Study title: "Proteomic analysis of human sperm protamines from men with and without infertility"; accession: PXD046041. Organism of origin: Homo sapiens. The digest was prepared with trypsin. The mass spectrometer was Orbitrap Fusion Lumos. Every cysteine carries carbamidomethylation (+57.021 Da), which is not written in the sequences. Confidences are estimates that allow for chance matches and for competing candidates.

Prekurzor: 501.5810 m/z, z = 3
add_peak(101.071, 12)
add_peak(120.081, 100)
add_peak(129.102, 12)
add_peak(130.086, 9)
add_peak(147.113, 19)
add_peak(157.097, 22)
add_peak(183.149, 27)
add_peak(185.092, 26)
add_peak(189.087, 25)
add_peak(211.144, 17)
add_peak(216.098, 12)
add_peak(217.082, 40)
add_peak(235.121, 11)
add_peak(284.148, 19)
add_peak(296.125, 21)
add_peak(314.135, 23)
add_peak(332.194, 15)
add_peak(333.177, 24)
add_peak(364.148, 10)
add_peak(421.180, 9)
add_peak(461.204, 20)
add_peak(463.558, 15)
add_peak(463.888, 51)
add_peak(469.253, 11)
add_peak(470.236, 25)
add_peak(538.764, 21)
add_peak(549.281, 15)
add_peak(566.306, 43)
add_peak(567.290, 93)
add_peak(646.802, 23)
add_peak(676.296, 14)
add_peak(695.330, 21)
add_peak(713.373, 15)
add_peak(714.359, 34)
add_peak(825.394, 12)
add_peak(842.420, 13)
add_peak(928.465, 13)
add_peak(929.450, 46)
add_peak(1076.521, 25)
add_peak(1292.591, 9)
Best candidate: LPSEFSQFPHGQ[Deamidated]K
Confidence in the match: 90%
Close rivals: none close
Bonds covered: 10 of 12 | From protein: Semenogelin-1 (SEMG1, P04279) | Residues: 32-44 | Order taken from the database: S3-E4, G11-Q12
Ion assignments: 101.071 -> Q immonium | 120.081 -> F immonium | 129.102 -> y_1-H2O | 130.086 -> y_1-NH3 | 147.113 -> y_1 | 157.097 -> int PS-CO | 183.149 -> a_2 | 185.092 -> int PS | 189.087 -> int SE-CO | 211.144 -> b_2 | 216.098 -> int SQ | 217.082 -> int SE | 235.121 -> int PH | 284.148 -> y_5^2 | 296.125 -> int PSE-H2O | 314.135 -> int PSE | 333.177 -> y_3 | 364.148 -> int SEF | 461.204 -> int PSEF | 463.888 -> y_12^3 | 470.236 -> y_4 | 538.764 -> y_9^2 | 567.290 -> y_5 | 646.802 -> y_11^2 | 676.296 -> int PSEFSQ | 695.330 -> y_12^2 | 714.359 -> y_6 | 825.394 -> y_7-NH3 | 842.420 -> y_7 | 929.450 -> y_8 | 1076.521 -> y_9 | 1292.591 -> y_11